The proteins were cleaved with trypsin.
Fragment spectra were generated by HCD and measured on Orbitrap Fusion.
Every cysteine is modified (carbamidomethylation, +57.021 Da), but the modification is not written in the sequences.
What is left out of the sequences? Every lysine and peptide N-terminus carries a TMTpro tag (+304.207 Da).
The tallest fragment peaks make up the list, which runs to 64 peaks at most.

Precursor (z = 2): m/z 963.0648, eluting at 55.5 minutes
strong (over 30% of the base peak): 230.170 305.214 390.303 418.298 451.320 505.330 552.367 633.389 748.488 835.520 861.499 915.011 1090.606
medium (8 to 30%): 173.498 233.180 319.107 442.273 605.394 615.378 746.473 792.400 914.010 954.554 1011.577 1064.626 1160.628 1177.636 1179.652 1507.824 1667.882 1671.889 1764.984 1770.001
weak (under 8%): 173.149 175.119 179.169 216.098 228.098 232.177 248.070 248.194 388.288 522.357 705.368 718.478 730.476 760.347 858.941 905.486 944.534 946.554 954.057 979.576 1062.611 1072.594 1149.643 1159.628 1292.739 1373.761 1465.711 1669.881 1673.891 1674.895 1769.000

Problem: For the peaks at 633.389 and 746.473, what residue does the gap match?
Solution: They sit 113.084 apart, and that matches leucine or isoleucine (L/I) (residue mass 113.084).

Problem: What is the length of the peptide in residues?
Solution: Number of residues: 12.

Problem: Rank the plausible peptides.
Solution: ISQLDTQSPVTK
Est. probability: 0.99

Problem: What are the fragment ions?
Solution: 451.320 [y1] | 552.367 [y2] | 748.488 [y4] | 835.520 [y5] | 1064.626 [y7] | 1179.652 [y8] | 1292.739 [y9] | 1507.824 [y11] | 418.298 [b1] | 505.330 [b2] | 633.389 [b3] | 746.473 [b4] | 861.499 [b5] | 1090.606 [b7] | 1177.636 [b8] | 1373.761 [b10] | 730.476 [y4-H2O] | 946.554 [y6-NH3] | 615.378 [b3-H2O] | 944.534 [b6-H2O] | 1072.594 [b7-H2O] | 1159.628 [b8-H2O] | 390.303 [a1] | 605.394 [a3] | 718.478 [a4] | 1062.611 [a7] | 1149.643 [a8] | 954.057 [precursor-H2O²⁺] | 954.554 [precursor-NH3²⁺] | 216.098 [internal SQ] | 305.214 [intact tag] | 1160.628 [b8-H2O 13C]

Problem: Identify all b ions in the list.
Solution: b1, b2, b3, b4, b5, b7, b8 and b10.